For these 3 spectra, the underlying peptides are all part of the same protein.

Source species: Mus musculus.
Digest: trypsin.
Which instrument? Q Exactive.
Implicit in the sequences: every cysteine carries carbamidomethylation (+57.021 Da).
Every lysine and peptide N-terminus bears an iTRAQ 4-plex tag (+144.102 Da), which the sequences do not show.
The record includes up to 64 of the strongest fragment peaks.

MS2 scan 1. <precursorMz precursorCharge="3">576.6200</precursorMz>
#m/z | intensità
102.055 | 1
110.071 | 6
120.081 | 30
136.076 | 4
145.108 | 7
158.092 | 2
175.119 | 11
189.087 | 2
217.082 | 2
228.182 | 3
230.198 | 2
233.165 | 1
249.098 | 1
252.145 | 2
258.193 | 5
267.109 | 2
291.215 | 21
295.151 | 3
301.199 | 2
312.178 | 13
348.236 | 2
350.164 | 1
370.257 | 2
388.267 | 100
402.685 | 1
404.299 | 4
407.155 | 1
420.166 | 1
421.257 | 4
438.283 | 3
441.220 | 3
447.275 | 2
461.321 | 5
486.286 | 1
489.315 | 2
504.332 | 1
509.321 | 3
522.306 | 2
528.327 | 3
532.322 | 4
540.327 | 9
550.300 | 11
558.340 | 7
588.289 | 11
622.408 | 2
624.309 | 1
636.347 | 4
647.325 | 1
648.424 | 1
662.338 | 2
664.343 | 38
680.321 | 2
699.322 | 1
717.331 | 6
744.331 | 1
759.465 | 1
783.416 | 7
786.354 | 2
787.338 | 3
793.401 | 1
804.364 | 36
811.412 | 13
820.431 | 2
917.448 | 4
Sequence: LYENFISEFEHR
Est. probability: 99%
Fragment annotation:
175.119,y1
312.178,y2
441.220,y3
588.289,y4
717.331,y5
804.364,y6
402.685,y6^2
917.448,y7
258.193,b1
421.257,b2
550.300,b3
664.343,b4
811.412,b5
158.092,y1-17
295.151,y2-17
699.322,y5-18
350.164,y5-18^2
786.354,y6-18
787.338,y6-17
793.401,b5-18
230.198,a1
522.306,a3
636.347,a4
783.416,a5
189.087,int(SE-28)
217.082,int(SE)
249.098,int(EH-18)
267.109,int(EH)
407.155,int(YEN)
102.055,immonium E
110.071,immonium H
120.081,immonium F
136.076,immonium Y
145.108,intact tag

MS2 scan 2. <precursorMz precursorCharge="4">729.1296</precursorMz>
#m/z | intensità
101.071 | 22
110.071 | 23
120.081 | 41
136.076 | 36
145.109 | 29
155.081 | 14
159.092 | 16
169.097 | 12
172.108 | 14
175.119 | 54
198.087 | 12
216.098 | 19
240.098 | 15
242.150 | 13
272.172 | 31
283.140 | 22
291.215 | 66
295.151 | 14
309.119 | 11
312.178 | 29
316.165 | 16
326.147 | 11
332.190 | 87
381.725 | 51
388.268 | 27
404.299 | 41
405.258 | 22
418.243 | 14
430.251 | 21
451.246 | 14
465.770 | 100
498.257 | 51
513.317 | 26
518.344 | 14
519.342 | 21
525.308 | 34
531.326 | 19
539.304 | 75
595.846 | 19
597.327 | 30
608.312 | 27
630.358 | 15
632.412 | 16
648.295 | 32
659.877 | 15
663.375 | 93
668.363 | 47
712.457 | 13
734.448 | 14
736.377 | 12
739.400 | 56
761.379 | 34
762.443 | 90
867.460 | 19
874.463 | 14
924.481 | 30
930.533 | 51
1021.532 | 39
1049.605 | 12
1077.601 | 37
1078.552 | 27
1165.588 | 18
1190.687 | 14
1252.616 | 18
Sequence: MKDVPAFLQQSQSSGPGQAAVWHR
Est. probability: 99%
Fragment annotation:
175.119,y1
312.178,y2
498.257,y3
597.327,y4
668.363,y5
739.400,y6
867.460,y7
924.481,y8
1021.532,y9
1078.552,y10
1165.588,y11
1252.616,y12
663.375,b3
332.190,b3^2
762.443,b4
381.725,b4^2
430.251,b5^2
930.533,b6
465.770,b6^2
1077.601,b7
539.304,b7^2
1190.687,b8
595.846,b8^2
659.877,b9^2
295.151,y2-17
531.326,b2-17
734.448,a4
1049.605,a7
155.081,int(GP)
169.097,int(PA)
198.087,int(QS-18)
216.098,int(QS)
242.150,int(LQ)
283.140,int(PGQ)
316.165,int(PAF)
101.071,immonium Q
110.071,immonium H
120.081,immonium F
159.092,immonium W
145.109,intact tag

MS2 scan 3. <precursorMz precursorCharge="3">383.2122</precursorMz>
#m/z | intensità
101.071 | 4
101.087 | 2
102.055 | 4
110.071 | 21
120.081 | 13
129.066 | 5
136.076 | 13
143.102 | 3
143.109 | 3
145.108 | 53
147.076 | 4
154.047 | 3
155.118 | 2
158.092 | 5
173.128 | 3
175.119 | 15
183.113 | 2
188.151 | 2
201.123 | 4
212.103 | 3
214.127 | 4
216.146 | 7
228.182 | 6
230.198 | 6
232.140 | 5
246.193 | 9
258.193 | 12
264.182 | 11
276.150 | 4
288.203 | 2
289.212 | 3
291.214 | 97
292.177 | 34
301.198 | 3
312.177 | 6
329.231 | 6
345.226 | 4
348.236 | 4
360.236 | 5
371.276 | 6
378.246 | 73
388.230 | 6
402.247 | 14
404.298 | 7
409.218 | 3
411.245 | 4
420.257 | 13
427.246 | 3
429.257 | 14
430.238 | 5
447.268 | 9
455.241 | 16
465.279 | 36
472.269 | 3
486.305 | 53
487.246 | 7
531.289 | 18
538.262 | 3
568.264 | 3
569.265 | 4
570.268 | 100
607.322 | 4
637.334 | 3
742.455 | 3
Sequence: FYDLSSK
Est. probability: 99%
Fragment annotation:
291.214,y1
378.246,y2
465.279,y3
292.177,b1
455.241,b2
570.268,b3
360.236,y2-18
447.268,y3-18
264.182,a1
427.246,a2
173.128,int(LS-28)
183.113,int(LS-18)
201.123,int(LS)
120.081,immonium F
136.076,immonium Y
145.108,intact tag

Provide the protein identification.
26S proteasome non-ATPase regulatory subunit 13 (Psmd13, Q9WVJ2).

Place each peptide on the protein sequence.
MKDVPAFLQQSQSSGPGQAAVWHR (1-24), LYENFISEFEHR (59-70), FYDLSSK (155-161).

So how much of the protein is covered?
11% of the protein: 43 of 376 residues.